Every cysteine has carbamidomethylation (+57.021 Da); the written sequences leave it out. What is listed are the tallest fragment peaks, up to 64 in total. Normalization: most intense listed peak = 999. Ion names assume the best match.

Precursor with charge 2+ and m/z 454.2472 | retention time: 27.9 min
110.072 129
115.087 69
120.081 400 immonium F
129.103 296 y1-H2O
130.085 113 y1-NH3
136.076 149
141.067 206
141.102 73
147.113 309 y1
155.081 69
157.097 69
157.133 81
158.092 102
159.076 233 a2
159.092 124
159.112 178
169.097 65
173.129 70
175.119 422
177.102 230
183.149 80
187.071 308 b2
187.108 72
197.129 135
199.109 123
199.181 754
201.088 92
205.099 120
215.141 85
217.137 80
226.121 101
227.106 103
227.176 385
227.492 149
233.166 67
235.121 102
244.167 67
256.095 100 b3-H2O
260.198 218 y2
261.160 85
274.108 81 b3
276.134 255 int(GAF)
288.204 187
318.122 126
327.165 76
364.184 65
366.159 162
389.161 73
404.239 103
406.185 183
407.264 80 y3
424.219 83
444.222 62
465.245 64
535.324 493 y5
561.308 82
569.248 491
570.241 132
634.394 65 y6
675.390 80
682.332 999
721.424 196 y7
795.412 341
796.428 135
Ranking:
  ADSVGAFIK (0.99)
Formula: C41H66N10O13
Calculated monoisotopic mass: 906.4811 Da
Error: -1.4 ppm
Share of listed intensity explained: 28%
Cleavages seen: 6 of 8
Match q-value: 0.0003
Source protein: Laminin subunit alpha-2 (LAMA2, F1MMT2)
Protein positions: 1681-1689
Taxon: Bos taurus
Neutral mass: 906.480 Da
Order not fixed by the main ion series: A1-D2, G5-A6

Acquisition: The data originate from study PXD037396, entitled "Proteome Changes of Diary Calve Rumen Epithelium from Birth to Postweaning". The sample under study is from Bos taurus. Sample details: strain: Holstein; material: rumen epithelium. Enzyme: trypsin. Fragmentation by HCD; spectra measured on Q Exactive HF.